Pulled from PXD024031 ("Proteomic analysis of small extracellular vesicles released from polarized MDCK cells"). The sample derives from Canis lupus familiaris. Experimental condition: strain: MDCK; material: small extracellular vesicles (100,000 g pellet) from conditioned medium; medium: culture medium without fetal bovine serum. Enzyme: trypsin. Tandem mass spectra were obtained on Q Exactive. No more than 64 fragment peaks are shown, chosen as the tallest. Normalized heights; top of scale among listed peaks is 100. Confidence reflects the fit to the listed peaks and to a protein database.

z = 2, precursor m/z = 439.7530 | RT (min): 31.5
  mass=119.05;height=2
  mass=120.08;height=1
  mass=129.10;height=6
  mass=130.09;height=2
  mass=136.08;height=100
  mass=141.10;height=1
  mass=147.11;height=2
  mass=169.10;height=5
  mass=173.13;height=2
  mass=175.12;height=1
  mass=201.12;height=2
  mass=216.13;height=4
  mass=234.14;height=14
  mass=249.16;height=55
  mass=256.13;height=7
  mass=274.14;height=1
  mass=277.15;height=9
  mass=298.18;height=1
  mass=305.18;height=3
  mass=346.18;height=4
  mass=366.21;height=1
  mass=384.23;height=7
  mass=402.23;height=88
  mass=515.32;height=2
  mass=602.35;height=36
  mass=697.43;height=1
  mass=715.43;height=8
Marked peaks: 147.11 y1 | 234.14 y2 | 305.18 y3 | 402.23 y4 | 515.32 y5 | 602.35 y6 | 715.43 y7 | 277.15 b2 | 129.10 y1-H2O | 130.09 y1-NH3 | 216.13 y2-H2O | 384.23 y4-H2O | 697.43 y7-H2O | 346.18 b3-H2O | 249.16 a2 | 141.10 int(PA-CO) | 169.10 int(PA) | 173.13 int(LS-CO) | 201.12 int(LS) | 256.13 int(PAS) | 298.18 int(SIP) | 136.08 immonium Y
Interpretation: YLSIPASK (confidence 0.99)
PTMs: none
Precursor mass error: +0.6 ppm
Explained intensity: 98%
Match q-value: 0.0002
Neutral mass: 877.491 Da
Residues the ladder does not order: none